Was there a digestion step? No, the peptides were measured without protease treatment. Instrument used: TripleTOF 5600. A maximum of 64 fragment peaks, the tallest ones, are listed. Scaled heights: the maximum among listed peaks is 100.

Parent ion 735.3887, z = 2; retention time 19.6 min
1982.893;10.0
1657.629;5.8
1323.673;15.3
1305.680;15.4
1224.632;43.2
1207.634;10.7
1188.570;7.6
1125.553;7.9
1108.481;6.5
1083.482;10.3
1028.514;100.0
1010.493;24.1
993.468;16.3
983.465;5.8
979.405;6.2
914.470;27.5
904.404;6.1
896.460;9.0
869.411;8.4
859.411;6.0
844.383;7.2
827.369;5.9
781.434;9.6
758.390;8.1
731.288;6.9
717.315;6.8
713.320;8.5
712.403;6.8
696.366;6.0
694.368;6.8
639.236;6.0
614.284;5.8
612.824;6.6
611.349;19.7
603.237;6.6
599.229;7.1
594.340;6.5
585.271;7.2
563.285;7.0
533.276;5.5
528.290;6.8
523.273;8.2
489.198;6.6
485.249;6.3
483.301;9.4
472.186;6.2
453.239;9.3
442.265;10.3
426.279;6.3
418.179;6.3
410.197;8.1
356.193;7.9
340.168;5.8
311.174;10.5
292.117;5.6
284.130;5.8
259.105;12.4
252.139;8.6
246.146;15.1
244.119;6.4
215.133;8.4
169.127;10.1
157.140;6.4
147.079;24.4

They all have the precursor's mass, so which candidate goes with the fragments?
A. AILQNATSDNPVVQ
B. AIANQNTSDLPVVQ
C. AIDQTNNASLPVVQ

A, which is AILQNATSDNPVVQ. Matched b and y fragment ions: 13 for A, 7 for B and 7 for C.

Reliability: 99%
Assigned peaks:
147.079	y1
157.140	a2
246.146	y2
311.174	int NPV
356.193	int LQN
426.279	b4
442.265	y4
523.273	b5-NH3
594.340	b6-NH3
611.349	b6
694.368	b7-H2O
712.403	b7
758.390	y7
781.434	b8-H2O
859.411	y8
896.460	b9-H2O
914.470	b9
1010.493	b10-H2O
1028.514	b10
1125.553	b11
1207.634	b12-NH3
1224.632	b12
1305.680	b13-H2O
1323.673	b13